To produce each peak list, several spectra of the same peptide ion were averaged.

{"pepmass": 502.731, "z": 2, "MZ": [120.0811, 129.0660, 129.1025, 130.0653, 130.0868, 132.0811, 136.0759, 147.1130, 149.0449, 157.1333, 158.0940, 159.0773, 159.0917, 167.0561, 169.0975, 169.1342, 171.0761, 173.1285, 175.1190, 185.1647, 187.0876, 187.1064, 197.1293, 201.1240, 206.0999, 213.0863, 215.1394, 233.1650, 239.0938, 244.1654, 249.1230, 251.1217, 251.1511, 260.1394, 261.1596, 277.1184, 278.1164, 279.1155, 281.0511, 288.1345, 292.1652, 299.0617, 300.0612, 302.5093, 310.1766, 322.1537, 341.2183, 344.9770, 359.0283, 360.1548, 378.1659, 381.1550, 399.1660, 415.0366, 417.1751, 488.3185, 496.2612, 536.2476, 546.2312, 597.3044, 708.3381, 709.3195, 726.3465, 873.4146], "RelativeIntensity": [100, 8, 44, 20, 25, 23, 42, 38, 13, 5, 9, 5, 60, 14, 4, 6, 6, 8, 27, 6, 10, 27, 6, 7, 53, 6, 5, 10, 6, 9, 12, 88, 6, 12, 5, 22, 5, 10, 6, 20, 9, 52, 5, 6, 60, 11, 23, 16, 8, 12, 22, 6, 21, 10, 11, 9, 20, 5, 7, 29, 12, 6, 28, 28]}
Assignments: 120.08 is immonium F, 251.12 is a2+, 310.18 is y2+, 159.09 is immonium W, 129.10 is y1-H2O+, 136.08 is immonium Y, 147.11 is y1+, 597.30 is y4+, 873.41 is y6+, 726.35 is y5+, 130.09 is y1-NH3+, 277.12 is int FE, 378.17 is int FET, 399.17 is int ETW-H2O, 496.26 is y3+, 288.13 is int TW, 249.12 is int FE-CO, 708.34 is y5-H2O+, 360.15 is int FET-H2O, 260.14 is int TW-CO, 417.18 is int ETW, 279.12 is b2+, 292.17 is y2-H2O+, 709.32 is y5-NH3+, 278.12 is int FE M+1
ID: MFETWYK, probability 99%
Modifications: none
Elemental formula: C49H65N9O12S
Theoretical neutral mass: 1003.4473 Da
Matched intensity: 61%
Protein match: L-threonine 3-dehydrogenase (tdh, P07913)

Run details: Sample: Escherichia coli. Fragmented by HCD.